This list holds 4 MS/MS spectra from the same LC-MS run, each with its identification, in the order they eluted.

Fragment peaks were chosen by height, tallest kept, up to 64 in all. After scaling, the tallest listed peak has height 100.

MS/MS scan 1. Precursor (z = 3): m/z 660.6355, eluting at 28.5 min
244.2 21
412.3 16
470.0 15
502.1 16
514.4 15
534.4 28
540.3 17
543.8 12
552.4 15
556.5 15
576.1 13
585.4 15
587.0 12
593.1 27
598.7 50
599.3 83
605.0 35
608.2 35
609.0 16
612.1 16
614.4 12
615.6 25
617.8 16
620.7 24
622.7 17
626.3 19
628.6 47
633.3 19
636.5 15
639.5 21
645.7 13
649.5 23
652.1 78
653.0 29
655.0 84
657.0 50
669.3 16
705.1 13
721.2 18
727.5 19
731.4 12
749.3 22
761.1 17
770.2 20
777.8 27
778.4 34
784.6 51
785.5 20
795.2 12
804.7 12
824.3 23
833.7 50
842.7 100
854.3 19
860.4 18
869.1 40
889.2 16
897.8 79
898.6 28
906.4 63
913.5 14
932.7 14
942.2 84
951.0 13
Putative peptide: HKREEEEEEDEGAPAPK (95%)
Formula: C81H126N24O34
Calculated monoisotopic mass: 1978.8868 Da
Neutral mass: 1978.885 Da
Order not fixed by the main ion series: H1-E7, P16-K17
Peaks accounted for: 244.2 -> y2, 412.3 -> y4, 540.3 -> y6, 669.3 -> y7, 913.5 -> y9, 470.0 -> b7^2+, 598.7 -> b9^2+, 749.3 -> b12^2+, 833.7 -> b14^2+, 869.1 -> b15^2+, 784.6 -> y8 or b13^2+, 655.0 -> prec-18^3+

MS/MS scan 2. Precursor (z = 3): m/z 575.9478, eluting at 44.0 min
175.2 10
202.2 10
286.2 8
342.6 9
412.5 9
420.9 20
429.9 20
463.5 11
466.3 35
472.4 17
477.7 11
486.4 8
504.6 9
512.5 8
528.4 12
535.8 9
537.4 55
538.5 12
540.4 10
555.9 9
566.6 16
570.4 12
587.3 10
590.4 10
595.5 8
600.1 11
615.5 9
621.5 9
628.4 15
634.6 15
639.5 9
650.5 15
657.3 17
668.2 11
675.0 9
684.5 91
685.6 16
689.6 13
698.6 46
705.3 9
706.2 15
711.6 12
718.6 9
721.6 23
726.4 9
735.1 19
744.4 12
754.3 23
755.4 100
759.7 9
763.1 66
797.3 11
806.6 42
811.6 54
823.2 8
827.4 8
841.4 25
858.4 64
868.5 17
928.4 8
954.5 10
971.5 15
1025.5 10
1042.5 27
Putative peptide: NSEQRQDIAFAYQR (99%)
Formula: C73H112N24O25
Calculated monoisotopic mass: 1724.8230 Da
Neutral mass: 1724.822 Da
Order not fixed by the main ion series: Q6-D7, Y12-Q13
Peaks accounted for: 175.2 -> y1, 466.3 -> y3, 537.4 -> y4, 684.5 -> y5, 755.4 -> y6, 868.5 -> y7, 634.6 -> y10^2+, 698.6 -> y11^2+, 763.1 -> y12^2+, 806.6 -> y13^2+, 202.2 -> b2, 615.5 -> b5, 858.4 -> b7, 429.9 -> b7^2+, 971.5 -> b8, 486.4 -> b8^2+, 1042.5 -> b9, 595.5 -> b10^2+, 286.2 -> y2-17, 420.9 -> b7-18^2+, 538.5 -> y4 isotope, 685.6 -> y5 isotope

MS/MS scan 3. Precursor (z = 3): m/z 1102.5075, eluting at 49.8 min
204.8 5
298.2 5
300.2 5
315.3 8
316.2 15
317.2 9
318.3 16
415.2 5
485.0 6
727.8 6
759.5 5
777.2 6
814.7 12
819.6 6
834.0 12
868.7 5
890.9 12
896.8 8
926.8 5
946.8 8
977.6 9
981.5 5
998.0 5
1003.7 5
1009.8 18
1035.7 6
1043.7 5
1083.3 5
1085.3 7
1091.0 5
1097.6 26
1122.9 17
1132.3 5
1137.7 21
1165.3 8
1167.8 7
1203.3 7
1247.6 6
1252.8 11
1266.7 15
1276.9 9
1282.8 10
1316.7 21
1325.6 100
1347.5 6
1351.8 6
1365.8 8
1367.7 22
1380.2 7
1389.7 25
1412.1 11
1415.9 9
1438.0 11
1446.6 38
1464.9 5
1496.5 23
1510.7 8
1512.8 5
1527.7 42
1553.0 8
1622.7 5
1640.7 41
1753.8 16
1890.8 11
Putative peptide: NSLVDKPFAAKEDHLLC[Carbamidomethyl]TEC[Carbamidomethyl]YSNEYSSK (99%)
Formula: C142H217N37O50S2
Calculated monoisotopic mass: 3304.5016 Da
Neutral mass: 3304.501 Da
Order not fixed by the main ion series: N1-S2, K11-E12, S22-N23, Y25-K28
Peaks accounted for: 814.7 -> y7, 977.6 -> y8, 1137.7 -> y9, 1266.7 -> y10, 1367.7 -> y11, 1527.7 -> y12, 1640.7 -> y13, 1753.8 -> y14, 1890.8 -> y15, 1003.7 -> y16^2+, 1132.3 -> y18^2+, 1167.8 -> y19^2+, 1203.3 -> y20^2+, 1276.9 -> y21^2+, 1325.6 -> y22^2+, 926.8 -> y23^3+, 1446.6 -> y24^2+, 1496.5 -> y25^2+, 998.0 -> y25^3+, 1035.7 -> y26^3+, 315.3 -> b3, 1043.7 -> b10, 1415.9 -> b13, 777.2 -> b14^2+, 1085.3 -> b19^2+, 1165.3 -> b20^2+, 1347.5 -> b23^2+, 1412.1 -> b24^2+, 1510.7 -> y12-17, 1622.7 -> y13-18, 868.7 -> y14-18^2+, 1380.2 -> y23-18^2+, 1438.0 -> y24-18^2+, 1282.8 -> b12-18

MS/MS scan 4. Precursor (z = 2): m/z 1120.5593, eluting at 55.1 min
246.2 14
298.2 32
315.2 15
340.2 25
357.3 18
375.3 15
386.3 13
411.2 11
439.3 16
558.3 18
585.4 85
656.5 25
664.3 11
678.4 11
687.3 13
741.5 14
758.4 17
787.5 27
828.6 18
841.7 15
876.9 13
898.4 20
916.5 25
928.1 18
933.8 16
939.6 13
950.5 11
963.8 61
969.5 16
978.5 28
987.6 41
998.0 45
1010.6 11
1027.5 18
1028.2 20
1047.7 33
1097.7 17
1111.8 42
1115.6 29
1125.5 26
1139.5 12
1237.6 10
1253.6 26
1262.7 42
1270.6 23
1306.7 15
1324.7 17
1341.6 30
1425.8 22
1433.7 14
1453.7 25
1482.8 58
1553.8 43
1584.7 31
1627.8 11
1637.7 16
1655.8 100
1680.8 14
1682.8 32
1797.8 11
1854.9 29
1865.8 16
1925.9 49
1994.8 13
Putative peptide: WKAGDEAGYFKAEMAPIEVK (99%)
Formula: C103H154N24O30S
Calculated monoisotopic mass: 2239.0983 Da
Neutral mass: 2239.104 Da
Order not fixed by the main ion series: none
Peaks accounted for: 246.2 -> y2, 375.3 -> y3, 585.4 -> y5, 656.5 -> y6, 787.5 -> y7, 916.5 -> y8, 987.6 -> y9, 1115.6 -> y10, 1262.7 -> y11, 1425.8 -> y12, 1482.8 -> y13, 1553.8 -> y14, 1682.8 -> y15, 1797.8 -> y16, 1854.9 -> y17, 928.1 -> y17^2+, 1925.9 -> y18, 963.8 -> y18^2+, 1027.5 -> y19^2+, 315.2 -> b2, 386.3 -> b3, 558.3 -> b5, 687.3 -> b6, 758.4 -> b7, 978.5 -> b9, 1125.5 -> b10, 1253.6 -> b11, 1324.7 -> b12, 1453.7 -> b13, 1584.7 -> b14, 1655.8 -> b15, 828.6 -> b15^2+, 876.9 -> b16^2+, 1865.8 -> b17, 1994.8 -> b18, 998.0 -> b18^2+, 1047.7 -> b19^2+, 357.3 -> y3-18, 898.4 -> y8-18, 969.5 -> y9-18, 1097.7 -> y10-18, 298.2 -> b2-17, 1306.7 -> b12-18, 1637.7 -> b15-18, 950.5 -> a9, 1627.8 -> a15, 1111.8 -> prec-18^2+

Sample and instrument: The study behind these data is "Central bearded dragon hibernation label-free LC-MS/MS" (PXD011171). The sample analysed here came from Pogona vitticeps. Enzymatic digestion was performed using trypsin. The spectra were recorded on Orbitrap Fusion Lumos. The fragment scans are low resolution (about ±0.5 m/z).